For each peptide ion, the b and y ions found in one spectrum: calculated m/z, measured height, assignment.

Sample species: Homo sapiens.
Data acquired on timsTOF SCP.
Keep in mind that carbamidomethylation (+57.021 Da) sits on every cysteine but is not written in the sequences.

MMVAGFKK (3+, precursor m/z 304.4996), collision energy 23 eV
263.088 100 b2
275.208 24 y2
362.157 54 b3
479.298 84 y4
550.335 66 y5
649.403 55 y6

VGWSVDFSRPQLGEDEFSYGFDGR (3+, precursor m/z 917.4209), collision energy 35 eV
232.140 100 y2
343.176 60 b3
347.167 45 y3
430.208 71 b4
474.714 56 y8^2+
494.236 57 y4
517.756 49 b9^2+
529.277 44 b5
551.257 57 y5
630.312 83 b11^2+
644.304 62 b6
661.270 40 y11^2+
686.854 57 b12^2+
689.781 7 y12^2+
714.321 65 y6
715.365 51 b13^2+
746.323 51 y13^2+
779.886 51 b14^2+
791.372 23 b7
801.353 93 y7
810.352 62 y14^2+
837.400 86 b15^2+
858.879 59 y15^2+
878.404 45 b8
901.921 34 b16^2+
936.929 46 y16^2+
948.421 48 y8
975.455 25 b17^2+
980.445 59 y17^2+
1034.505 34 b9
1053.979 21 y18^2+
1077.464 48 y9
1100.503 71 b19^2+
1111.493 43 y19^2+
1161.027 35 y20^2+
1192.491 38 y10
1204.543 70 y21^2+

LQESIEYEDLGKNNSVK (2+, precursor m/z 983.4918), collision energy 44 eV
333.213 75 y3
371.193 100 b3
458.225 55 b4
561.299 57 y5
571.309 35 b5
859.500 64 y8
1103.569 24 y10

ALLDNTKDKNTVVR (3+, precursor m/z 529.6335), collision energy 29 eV
274.187 28 y2
373.256 17 y3
413.239 15 b4
416.238 28 y7^2+
474.303 37 y4
480.285 35 y8^2+
500.277 9 b9^2+
530.809 26 y9^2+
587.831 26 y10^2+
588.346 39 y5
645.344 81 y11^2+
657.357 17 b12^2+
701.886 100 y12^2+
706.891 30 b13^2+
716.441 28 y6
758.428 24 y13^2+
831.468 23 y7
871.452 15 b8
959.563 29 y8
999.547 16 b9

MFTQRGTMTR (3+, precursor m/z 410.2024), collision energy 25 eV
276.167 11 y2
361.192 31 y6^2+
407.207 35 y3
425.222 28 y7^2+
475.745 83 y8^2+
508.255 18 y4
549.280 100 y9^2+
565.276 32 y5
822.393 20 b7